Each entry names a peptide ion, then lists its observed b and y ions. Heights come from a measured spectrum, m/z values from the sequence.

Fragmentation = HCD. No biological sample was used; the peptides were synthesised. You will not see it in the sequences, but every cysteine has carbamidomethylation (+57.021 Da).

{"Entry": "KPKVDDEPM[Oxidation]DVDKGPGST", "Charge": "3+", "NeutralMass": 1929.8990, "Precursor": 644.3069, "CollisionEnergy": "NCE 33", "x": [120.066, 207.098, 226.155, 342.190, 354.250, 361.172, 406.711, 418.193, 438.209, 453.318, 455.237, 511.727, 528.755, 546.288, 560.253, 568.345, 586.269, 635.803, 661.315, 683.372, 693.316, 757.364, 760.384, 785.875, 812.415, 853.383, 862.912, 875.411, 901.909, 906.428, 1022.446, 1056.503, 1119.499, 1171.530], "int": [220, 90, 200, 70, 30, 140, 70, 180, 10, 40, 300, 30, 220, 140, 1000, 60, 230, 40, 450, 180, 10, 20, 150, 30, 560, 10, 30, 280, 30, 30, 70, 20, 30, 20], "ion": ["y1", "y2", "b2", "b6^2", "b3", "y4", "b7^2", "y5", "y9^2", "b4", "b8^2", "y10^2", "b9^2", "y6", "y11^2", "b5", "b10^2", "b11^2", "y7", "b6", "b12^2", "b13^2", "y8", "b14^2", "b7", "y16^2", "b16^2", "y9", "y17^2", "b17^2", "y10", "b9", "y11", "b10"]}

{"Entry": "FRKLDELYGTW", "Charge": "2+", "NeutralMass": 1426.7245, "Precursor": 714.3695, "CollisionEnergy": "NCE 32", "x": [205.097, 304.177, 306.145, 363.166, 432.272, 451.758, 526.230, 533.290, 545.356, 561.801, 612.325, 660.383, 789.425, 902.509, 1065.573, 1122.594, 1223.642], "int": [1000, 70, 520, 70, 40, 110, 60, 140, 70, 80, 180, 360, 390, 550, 730, 550, 240], "ion": ["y1", "b2", "y2", "y3", "b3", "b7^2", "y4", "b8^2", "b4", "b9^2", "b10^2", "b5", "b6", "b7", "b8", "b9", "b10"]}

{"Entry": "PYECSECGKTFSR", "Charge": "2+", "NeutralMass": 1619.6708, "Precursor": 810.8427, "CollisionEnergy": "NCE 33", "x": [175.119, 261.123, 262.151, 390.166, 409.219, 428.211, 510.267, 536.248, 550.197, 616.263, 637.229, 638.362, 680.785, 695.383, 762.316, 766.271, 855.414, 926.302, 984.457, 1071.489, 1111.418, 1212.466, 1231.519, 1359.534, 1360.562, 1523.625], "int": [130, 770, 140, 520, 170, 30, 420, 80, 190, 320, 50, 80, 510, 370, 670, 50, 640, 30, 360, 860, 60, 30, 970, 20, 1000, 260], "ion": ["y1", "b2", "y2", "b3", "y3", "y7^2", "y4", "y9^2", "b4", "y10^2", "b5", "y5", "y11^2", "y6", "y12^2", "b6", "y7", "b7", "y8", "y9", "b9", "b10", "y10", "b11", "y11", "y12"]}

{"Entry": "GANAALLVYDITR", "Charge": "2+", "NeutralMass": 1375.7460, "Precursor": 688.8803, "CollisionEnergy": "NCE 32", "x": [129.066, 175.119, 243.109, 276.167, 314.146, 385.183, 389.251, 498.267, 504.278, 611.351, 667.341, 710.420, 766.409, 879.493, 992.578, 1063.615, 1134.652, 1248.695], "int": [60, 80, 280, 70, 250, 200, 210, 150, 140, 50, 490, 20, 740, 1000, 830, 510, 130, 20], "ion": ["b2", "y1", "b3", "y2", "b4", "b5", "y3", "b6", "y4", "b7", "y5", "b8", "y6", "y7", "y8", "y9", "y10", "y11"]}

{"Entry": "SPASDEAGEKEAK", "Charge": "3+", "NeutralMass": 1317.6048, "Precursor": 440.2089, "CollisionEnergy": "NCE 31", "x": [147.113, 185.092, 218.150, 256.129, 331.179, 347.193, 366.698, 431.219, 475.287, 488.733, 532.249, 567.767, 604.330, 616.294, 661.352, 732.389, 861.431, 976.458, 1063.490], "int": [603, 342, 603, 178, 82, 110, 274, 164, 206, 233, 890, 1000, 137, 233, 534, 356, 123, 137, 151], "ion": ["y1", "b2", "y2", "b3", "y6^2", "y3", "y7^2", "y8^2", "y4", "y9^2", "y10^2", "y11^2", "y5", "y12^2", "y6", "y7", "y8", "y9", "y10"]}

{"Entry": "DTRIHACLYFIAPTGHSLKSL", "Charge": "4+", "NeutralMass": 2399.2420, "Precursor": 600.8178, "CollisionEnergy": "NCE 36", "x": [110.071, 132.102, 217.082, 219.134, 312.167, 342.706, 347.229, 347.685, 371.216, 373.183, 421.740, 427.701, 460.313, 470.267, 484.243, 486.267, 505.785, 520.266, 562.327, 565.774, 593.315, 623.326, 635.861, 639.308, 684.404, 694.363, 695.850, 717.393, 731.369, 741.425, 842.473, 854.394, 939.526, 967.478, 1010.563, 1130.541], "int": [210, 210, 30, 330, 320, 110, 110, 190, 60, 50, 40, 970, 30, 650, 1000, 60, 190, 20, 50, 950, 90, 150, 40, 520, 40, 90, 90, 20, 70, 60, 50, 40, 190, 60, 90, 30], "ion": ["immonium H", "y1", "b2", "y2", "b5^2", "y6^2", "y3", "b6^2", "y7^2", "b3", "y8^2", "b7^2", "y4", "y9^2", "b8^2", "b4", "y10^2", "b13^3", "y11^2", "b9^2", "y16^3", "b5", "y12^2", "b10^2", "y6", "b6", "b11^2", "y13^2", "b12^2", "y7", "y8", "b7", "y9", "b8", "y10", "b9"]}

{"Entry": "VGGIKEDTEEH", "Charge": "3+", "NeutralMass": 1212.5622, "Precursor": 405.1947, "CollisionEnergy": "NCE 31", "x": [156.077, 157.097, 285.119, 414.162, 444.191, 500.733, 515.210, 529.243, 557.754, 630.237, 759.279, 887.374], "int": [1000, 120, 200, 40, 530, 80, 130, 150, 1000, 190, 440, 280], "ion": ["y1", "b2", "y2", "y3", "y7^2", "y8^2", "y4", "y9^2", "y10^2", "y5", "y6", "y7"]}

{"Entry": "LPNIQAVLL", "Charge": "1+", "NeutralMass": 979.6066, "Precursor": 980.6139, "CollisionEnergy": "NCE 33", "x": [211.144, 245.186, 325.187, 438.271, 566.330, 637.367, 736.435, 849.519], "int": [190, 80, 1000, 420, 350, 620, 420, 80], "ion": ["b2", "y2", "b3", "b4", "b5", "b6", "b7", "b8"]}